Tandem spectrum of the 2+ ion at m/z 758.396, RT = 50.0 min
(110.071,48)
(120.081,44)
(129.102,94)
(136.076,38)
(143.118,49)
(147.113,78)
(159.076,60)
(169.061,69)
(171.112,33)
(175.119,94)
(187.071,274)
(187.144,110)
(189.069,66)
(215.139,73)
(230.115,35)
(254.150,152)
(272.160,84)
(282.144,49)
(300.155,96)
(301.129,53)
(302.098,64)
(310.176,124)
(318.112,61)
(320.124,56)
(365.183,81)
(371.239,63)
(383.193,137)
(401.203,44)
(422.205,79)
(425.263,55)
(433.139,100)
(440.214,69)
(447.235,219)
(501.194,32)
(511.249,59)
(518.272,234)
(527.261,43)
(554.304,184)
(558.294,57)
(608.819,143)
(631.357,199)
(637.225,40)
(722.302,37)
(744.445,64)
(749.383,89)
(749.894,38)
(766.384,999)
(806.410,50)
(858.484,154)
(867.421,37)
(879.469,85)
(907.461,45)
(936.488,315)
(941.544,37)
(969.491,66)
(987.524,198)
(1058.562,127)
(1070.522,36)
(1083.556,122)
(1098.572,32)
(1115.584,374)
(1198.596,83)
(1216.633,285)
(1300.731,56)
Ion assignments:
147.11 y1 +K
310.18 y2 +Y
447.24 y3 +H
518.27 y4 +A
631.36 y5 +L
744.45 y6 +I
858.48 y7 +N
987.52 y8 +E
1058.56 y9 +A
1115.58 y10 +G
558.29 y10^2
1216.63 y11 +T
608.82 y11^2
187.07 b2 +EG
300.16 b3 +I
401.20 b4 +T
129.10 y1-18
169.06 b2-18
282.14 b3-18
383.19 b4-18
440.21 b5-18
511.25 b6-18
867.42 b9-18
159.08 a2
272.16 a3
749.38 prec-18^2
143.12 int(GI-28)
171.11 int(GI)
187.14 int(IT-28)
215.14 int(IT)
230.12 int(TGA)
301.13 int(HY)
110.07 imm H
136.08 imm Y
Proposed sequence: EGITGAENILAHYK
Confidence: 0.99
Next best: none
Formula: C67H106N18O22
Matched intensity: 55%
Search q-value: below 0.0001
Precursor neutral mass: 1514.777 Da

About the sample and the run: Sample origin: Maribacter sp. MAR_2009_72. Cells pelleted, bead-beating lysis, short SDS-PAGE run, in-gel trypsin digestion, C18 desalting; EASY-nLC 1200 with self-packed C18 column, 85 min gradient, Q Exactive HF data-dependent top 15 acquisition, label-free quantification. Peptides were generated by digestion with trypsin. The instrument in this experiment was Q Exactive HF; ions were fragmented by HCD.